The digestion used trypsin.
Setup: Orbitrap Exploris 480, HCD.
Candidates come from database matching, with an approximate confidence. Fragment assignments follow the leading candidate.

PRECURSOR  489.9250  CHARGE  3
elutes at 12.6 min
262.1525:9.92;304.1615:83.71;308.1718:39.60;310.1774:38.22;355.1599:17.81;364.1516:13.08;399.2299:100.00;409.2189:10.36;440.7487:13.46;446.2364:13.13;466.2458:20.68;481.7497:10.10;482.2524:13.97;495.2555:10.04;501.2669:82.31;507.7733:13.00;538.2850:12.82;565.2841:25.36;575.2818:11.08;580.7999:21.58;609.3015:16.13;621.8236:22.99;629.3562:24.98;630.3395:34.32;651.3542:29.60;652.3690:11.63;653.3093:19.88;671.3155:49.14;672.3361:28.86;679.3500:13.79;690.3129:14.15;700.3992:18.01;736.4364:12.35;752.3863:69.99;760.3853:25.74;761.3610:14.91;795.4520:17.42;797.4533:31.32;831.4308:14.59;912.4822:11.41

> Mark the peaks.
501.2669 [y5], 629.3562 [y6], 700.3992 [y7], 797.4533 [y8], 399.2299 [y8 2+], 912.4822 [y9], 580.7999 [y11 2+], 630.3395 [y12 2+], 466.2458 [y13 3+], 308.1718 [b3], 409.2189 [b4], 671.3155 [b6], 621.8236 [y12-NH3 2+], 653.3093 [b6-H2O], 355.1599 [int. PAGE], 364.1516 [int. TFD]

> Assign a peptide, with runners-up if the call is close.
AHVTFDPAKPAGEK 99%